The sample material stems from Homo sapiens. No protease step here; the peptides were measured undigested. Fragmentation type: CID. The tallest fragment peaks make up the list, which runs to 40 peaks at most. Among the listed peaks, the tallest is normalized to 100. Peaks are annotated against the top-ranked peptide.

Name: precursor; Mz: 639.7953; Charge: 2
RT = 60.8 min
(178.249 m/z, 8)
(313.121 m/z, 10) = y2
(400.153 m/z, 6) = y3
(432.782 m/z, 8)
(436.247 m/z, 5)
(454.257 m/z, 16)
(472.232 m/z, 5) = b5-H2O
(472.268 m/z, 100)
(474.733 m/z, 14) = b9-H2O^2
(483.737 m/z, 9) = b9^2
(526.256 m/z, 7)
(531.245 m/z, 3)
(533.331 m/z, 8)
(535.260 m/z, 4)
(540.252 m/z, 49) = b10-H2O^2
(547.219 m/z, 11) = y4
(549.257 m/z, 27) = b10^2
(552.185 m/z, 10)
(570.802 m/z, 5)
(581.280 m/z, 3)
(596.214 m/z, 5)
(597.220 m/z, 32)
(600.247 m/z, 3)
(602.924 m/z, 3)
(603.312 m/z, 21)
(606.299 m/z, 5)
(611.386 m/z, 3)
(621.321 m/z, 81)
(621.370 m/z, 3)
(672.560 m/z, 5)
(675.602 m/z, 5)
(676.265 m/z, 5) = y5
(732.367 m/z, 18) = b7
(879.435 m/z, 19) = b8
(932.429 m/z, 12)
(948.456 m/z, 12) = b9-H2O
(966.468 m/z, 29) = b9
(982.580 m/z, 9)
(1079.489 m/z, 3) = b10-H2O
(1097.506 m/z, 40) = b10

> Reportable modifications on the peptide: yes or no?
No reportable modification.

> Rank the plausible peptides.
HPPTGLEFSMY
ID confidence: 99%
Alternative assignments: none close

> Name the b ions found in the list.
b7, b8, b9 and b10.